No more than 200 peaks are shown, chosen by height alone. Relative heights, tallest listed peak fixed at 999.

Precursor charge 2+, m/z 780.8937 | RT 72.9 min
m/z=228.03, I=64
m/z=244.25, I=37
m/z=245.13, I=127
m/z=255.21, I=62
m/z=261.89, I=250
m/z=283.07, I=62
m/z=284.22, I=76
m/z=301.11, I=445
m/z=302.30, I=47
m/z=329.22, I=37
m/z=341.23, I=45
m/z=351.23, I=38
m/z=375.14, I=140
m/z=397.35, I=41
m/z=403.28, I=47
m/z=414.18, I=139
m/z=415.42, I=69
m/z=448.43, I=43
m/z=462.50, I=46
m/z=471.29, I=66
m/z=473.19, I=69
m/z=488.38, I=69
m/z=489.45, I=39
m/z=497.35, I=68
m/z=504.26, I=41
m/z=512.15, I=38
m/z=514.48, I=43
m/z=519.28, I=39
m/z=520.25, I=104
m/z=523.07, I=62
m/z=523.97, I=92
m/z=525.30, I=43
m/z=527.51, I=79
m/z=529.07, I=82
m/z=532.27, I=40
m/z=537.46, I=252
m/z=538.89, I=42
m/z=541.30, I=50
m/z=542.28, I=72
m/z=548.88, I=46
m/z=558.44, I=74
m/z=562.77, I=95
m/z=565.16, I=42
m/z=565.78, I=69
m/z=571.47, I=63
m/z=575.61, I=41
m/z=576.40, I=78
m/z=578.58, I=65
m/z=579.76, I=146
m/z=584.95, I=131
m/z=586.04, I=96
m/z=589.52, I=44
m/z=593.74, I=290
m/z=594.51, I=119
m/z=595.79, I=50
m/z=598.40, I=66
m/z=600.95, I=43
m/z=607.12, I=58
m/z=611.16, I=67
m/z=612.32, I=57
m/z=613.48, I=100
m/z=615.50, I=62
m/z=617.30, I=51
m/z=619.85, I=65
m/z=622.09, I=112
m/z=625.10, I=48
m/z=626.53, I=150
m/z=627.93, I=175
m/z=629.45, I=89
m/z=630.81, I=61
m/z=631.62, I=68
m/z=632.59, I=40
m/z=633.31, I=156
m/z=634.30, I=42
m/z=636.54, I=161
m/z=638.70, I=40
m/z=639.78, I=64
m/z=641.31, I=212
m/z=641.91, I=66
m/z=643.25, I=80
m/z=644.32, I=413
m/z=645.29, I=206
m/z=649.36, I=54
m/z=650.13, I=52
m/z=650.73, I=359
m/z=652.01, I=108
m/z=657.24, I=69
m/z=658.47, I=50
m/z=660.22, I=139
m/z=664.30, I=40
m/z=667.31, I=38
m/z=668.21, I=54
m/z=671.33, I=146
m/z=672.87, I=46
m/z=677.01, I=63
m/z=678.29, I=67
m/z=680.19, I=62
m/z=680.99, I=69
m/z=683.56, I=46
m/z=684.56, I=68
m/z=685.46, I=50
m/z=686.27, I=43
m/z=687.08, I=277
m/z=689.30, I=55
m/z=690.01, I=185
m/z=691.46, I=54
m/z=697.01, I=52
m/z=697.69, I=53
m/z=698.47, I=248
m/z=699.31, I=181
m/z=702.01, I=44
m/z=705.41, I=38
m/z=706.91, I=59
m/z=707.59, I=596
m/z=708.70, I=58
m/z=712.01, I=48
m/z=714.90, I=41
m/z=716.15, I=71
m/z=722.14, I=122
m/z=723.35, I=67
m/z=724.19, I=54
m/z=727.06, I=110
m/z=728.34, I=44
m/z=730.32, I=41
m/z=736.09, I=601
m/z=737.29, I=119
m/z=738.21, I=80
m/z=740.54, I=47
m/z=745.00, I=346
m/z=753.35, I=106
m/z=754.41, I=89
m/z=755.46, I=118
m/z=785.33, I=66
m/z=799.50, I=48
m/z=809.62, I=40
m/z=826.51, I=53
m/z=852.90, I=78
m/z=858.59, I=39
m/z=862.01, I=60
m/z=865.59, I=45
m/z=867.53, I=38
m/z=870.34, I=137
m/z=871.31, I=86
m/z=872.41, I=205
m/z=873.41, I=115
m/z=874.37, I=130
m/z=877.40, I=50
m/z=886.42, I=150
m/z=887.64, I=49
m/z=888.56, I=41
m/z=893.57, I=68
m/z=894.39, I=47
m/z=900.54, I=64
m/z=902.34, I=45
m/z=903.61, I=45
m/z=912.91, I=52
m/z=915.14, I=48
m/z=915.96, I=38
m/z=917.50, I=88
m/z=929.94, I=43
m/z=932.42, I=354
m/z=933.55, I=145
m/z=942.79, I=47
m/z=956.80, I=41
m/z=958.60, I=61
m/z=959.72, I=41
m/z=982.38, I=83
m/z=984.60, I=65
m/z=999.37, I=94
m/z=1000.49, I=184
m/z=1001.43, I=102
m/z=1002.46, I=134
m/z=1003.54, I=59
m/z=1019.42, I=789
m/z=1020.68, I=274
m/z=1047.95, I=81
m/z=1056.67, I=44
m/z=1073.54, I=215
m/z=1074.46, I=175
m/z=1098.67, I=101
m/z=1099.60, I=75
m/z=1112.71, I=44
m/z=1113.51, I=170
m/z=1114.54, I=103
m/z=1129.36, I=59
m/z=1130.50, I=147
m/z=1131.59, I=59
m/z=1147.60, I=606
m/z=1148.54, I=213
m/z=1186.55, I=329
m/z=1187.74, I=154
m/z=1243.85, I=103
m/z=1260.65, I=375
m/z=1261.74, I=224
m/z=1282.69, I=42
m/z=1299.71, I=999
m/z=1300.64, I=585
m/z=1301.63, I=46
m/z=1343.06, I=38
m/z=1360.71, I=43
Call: NSVIQSC(+57.02)QRLLNE
Confidence: 99%
Other contenders: none close
PTMs: carbamidomethylation on C7 | Molecular formula: C63H109N21O23S | Calculated monoisotopic mass: 1559.7726 Da | Intensity explained: 34% | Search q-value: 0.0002 | From protein: Vesicle transport v-SNARE protein vti1 (vti1, P78768) | Residues: 28-40 | Organism: Schizosaccharomyces pombe | Measured neutral mass: 1559.773 Da | Order taken from the database: N1-V3, C7-Q8
Assigned peaks:
b11: 1299.71
y8: 1019.42
y9: 1147.60
b12^2+: 707.59
b11 isotope: 1300.64
b3: 301.11
y5: 644.32
y10: 1260.65
y7: 932.42
b10: 1186.55
y10 isotope: 1261.74
b9: 1073.54
y9 isotope: 1148.54
y5 isotope: 645.29
b9 isotope: 1074.46
b10 isotope: 1187.74
y9-NH3: 1130.50
y7 isotope: 933.55
y3: 375.14
b4: 414.18
y8-NH3: 1002.46
b8: 917.50
b5: 542.28
b3-H2O: 283.07
y8-NH3 isotope: 1003.54
y9-NH3 isotope: 1131.59
b5-NH3: 525.30

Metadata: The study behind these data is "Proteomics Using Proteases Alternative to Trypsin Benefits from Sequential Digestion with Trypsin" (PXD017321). Source organism: Schizosaccharomyces pombe OY26. The sample: strain: oy26; material: whole cell lysate; extract: in-gel digest with GluC. Proteins were proteolysed with Glu-C. Spectra were recorded on LTQ Orbitrap Elite using CID fragmentation. MS2 resolution: low (0.5 m/z tolerance).